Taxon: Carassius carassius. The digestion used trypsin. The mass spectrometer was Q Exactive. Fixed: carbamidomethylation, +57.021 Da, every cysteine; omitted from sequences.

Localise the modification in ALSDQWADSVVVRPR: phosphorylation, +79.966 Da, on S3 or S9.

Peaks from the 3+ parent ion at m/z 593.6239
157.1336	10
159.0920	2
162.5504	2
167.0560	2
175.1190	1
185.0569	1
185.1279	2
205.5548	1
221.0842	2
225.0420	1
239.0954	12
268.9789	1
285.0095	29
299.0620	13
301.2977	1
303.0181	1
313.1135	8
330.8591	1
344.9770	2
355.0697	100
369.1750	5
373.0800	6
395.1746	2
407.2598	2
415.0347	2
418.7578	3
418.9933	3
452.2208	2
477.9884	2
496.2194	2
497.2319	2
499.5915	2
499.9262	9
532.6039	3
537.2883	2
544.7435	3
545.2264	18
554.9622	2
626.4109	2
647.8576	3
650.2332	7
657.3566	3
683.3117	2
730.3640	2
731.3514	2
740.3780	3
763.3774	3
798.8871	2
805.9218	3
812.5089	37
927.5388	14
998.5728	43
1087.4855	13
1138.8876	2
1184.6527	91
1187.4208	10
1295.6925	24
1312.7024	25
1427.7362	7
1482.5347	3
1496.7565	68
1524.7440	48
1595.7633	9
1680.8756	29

The site is S3, that is, ALS(ph)DQWADSVVVRPR. Putting the modification on S3 matches y7 at 812.5089, y9 at 998.5728 and y10 at 1184.6527; putting it on S9 does not.

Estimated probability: 0.99
Labelled peaks: 157.1336 is a2, 159.0920 is imm. W, 175.1190 is y1, 185.1279 is b2, 369.1750 is b4-H3PO4, 497.2319 is b5-H3PO4, 626.4109 is y5, 647.8576 is y11-H2O++, 683.3117 is b6-H3PO4, 812.5089 is y7, 927.5388 is y8, 998.5728 is y9, 1184.6527 is y10, 1295.6925 is y11-NH3, 1312.7024 is y11, 1427.7362 is y12, 1496.7565 is y13-H3PO4